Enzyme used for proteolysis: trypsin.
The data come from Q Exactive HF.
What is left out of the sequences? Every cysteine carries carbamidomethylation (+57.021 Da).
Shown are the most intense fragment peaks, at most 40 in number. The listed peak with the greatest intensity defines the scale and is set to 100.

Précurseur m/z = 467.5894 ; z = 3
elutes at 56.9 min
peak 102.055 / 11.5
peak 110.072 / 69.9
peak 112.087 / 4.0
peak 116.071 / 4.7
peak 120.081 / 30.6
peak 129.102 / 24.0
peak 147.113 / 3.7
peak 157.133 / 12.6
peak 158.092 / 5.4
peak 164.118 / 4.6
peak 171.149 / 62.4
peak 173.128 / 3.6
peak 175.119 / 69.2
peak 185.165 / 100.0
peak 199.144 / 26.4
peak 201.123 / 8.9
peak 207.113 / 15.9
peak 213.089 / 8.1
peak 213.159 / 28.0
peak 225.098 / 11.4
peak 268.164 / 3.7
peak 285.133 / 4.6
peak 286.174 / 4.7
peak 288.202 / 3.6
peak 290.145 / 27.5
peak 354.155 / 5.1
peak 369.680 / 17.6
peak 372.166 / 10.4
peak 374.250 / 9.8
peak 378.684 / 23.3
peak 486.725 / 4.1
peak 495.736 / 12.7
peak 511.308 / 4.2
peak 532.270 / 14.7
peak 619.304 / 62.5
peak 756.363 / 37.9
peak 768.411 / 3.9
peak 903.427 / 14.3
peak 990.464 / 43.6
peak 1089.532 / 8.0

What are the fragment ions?
  102.06 imm E
  110.07 imm H
  112.09 imm R-NH3
  120.08 imm F
  158.09 y1-NH3+
  171.15 int VV-CO
  173.13 int SL-CO
  175.12 y1+
  185.17 a2+
  199.14 int VV
  201.12 int SL
  213.16 b2+
  225.10 int HS
  268.16 int VVS-H2O
  285.13 int FH
  286.17 int VVS
  290.15 y2+
  354.16 int SFH-H2O
  369.68 y6-H2O++
  372.17 int SFH
  378.68 y6++
  486.73 y8-H2O++
  495.74 y8++
  532.27 y4+
  619.30 y5+
  756.36 y6+
  903.43 y7+
  990.46 y8+
  1089.53 y9+

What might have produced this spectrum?
LVVVSFHSLEDR - near certain

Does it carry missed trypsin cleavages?
None present.